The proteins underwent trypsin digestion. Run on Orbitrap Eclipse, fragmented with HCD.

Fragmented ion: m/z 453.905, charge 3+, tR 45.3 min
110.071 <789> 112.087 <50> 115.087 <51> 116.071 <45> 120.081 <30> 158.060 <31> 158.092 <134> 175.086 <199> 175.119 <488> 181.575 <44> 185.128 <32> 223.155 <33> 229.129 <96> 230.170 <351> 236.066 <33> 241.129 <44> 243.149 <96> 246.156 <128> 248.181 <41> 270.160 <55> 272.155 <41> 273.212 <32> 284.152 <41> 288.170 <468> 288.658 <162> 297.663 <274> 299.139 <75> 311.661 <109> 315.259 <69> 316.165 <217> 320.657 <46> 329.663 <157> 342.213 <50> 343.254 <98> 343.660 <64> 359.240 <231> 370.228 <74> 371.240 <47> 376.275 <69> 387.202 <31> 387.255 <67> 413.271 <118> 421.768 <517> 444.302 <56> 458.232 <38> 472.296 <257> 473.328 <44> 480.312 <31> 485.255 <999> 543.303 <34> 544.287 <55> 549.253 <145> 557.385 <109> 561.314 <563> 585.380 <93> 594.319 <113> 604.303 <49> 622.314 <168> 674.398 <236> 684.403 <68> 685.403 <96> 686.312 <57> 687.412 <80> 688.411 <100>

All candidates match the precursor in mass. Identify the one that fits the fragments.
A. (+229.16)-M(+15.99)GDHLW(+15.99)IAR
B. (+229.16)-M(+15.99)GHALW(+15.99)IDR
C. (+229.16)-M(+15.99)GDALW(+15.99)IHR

A, (+229.16)-M(+15.99)GDHLW(+15.99)IAR. The b and y ions that match come to 8 for A, 1 for B and 2 for C.

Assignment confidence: highly likely
Fragment matches: 175.119 -> y1 | 246.156 -> y2 | 359.240 -> y3 | 561.314 -> y4 | 674.398 -> y5 | 549.253 -> b3 | 686.312 -> b4 | 343.660 -> b4++ | 158.092 -> y1-NH3 | 229.129 -> y2-NH3 | 342.213 -> y3-NH3 | 543.303 -> y4-H2O | 544.287 -> y4-NH3 | 370.228 -> b2-CH4SO | 485.255 -> b3-CH4SO | 622.314 -> b4-CH4SO | 387.202 -> int(W(+15.99)IA) | 110.071 -> immonium H | 112.087 -> immonium R-NH3 | 230.170 -> whole tag